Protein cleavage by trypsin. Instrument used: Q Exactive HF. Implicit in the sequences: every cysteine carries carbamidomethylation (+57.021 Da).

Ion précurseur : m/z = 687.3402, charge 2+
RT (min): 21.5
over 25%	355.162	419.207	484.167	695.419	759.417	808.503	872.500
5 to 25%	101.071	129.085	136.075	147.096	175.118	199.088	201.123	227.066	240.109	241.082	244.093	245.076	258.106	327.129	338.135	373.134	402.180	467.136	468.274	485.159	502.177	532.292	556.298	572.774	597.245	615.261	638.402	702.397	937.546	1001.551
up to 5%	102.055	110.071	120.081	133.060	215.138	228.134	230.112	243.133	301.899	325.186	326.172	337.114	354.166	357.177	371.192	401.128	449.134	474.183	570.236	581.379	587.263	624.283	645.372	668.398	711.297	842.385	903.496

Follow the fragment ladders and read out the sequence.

For precursor m/z 687.3402 and charge 2+: neutral mass 1372.666 Da.

Beginning at water plus a proton (19.018), read the y ions from the C-terminus:
y1 175.118: +156.100 = R
y3 419.207: +244.089 = maybe D + E, or M(+15.99) + P; order not shown
y4 532.292: +113.085 = L/I
y5 645.372: +113.080 = L/I
y6 702.397: +57.025 = G
y7 759.417: +57.020 = G
y8 872.500: +113.083 = L/I
y9 1001.551: +129.051 = E
Subtracting the last y ion from MH+: 372.12 = a gap of unknown composition

b-ion ladder, read starting at the N-terminus, from a single proton (1.007):
b2 245.076: +244.069 = maybe D + E, or M(+15.99) + P; order not shown
b3 373.134: +128.058 = Q
b4 502.177: +129.043 = E
b5 615.261: +113.084 = L/I
b? 842.385: +227.124 = maybe A + R, or L/I + N, or Q + V; order not shown

From these steps alone: [244.069 Da]QELGGLL[244.089 Da]R. Each L may be isoleucine.

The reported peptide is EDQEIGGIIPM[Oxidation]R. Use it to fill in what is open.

244.069 = ED (calculated 244.070)
244.089 = PM[Oxidation] (calculated 244.088)
Calculated mass 1372.666 Da; observed 1372.666 Da.

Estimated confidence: secure, 98%
Ions assigned: imm Q = 101.071, a1 = 102.055, y1 = 175.118, int. EI-CO = 215.138, b2-H2O = 227.066, int. IGG = 228.134, int. QE-CO = 230.112, int. EI = 243.133, int. DQ = 244.093, b2 = 245.076, int. QE = 258.106, int. EIGG = 357.177, int. QEI = 371.192, b3 = 373.134, y3-NH3 = 402.180, y3 = 419.207, a4 = 474.183, b4-H2O = 484.167, b4 = 502.177, y4 = 532.292, y10-H2O^2+ = 556.298, y5-CH4SO = 581.379, a5 = 587.263, b5-H2O = 597.245, b5 = 615.261, y5 = 645.372, y7-CH4SO = 695.419, y6 = 702.397, b7-H2O = 711.297, y7 = 759.417, y8-CH4SO = 808.503, b8 = 842.385, y8 = 872.500, y9-CH4SO = 937.546, y9 = 1001.551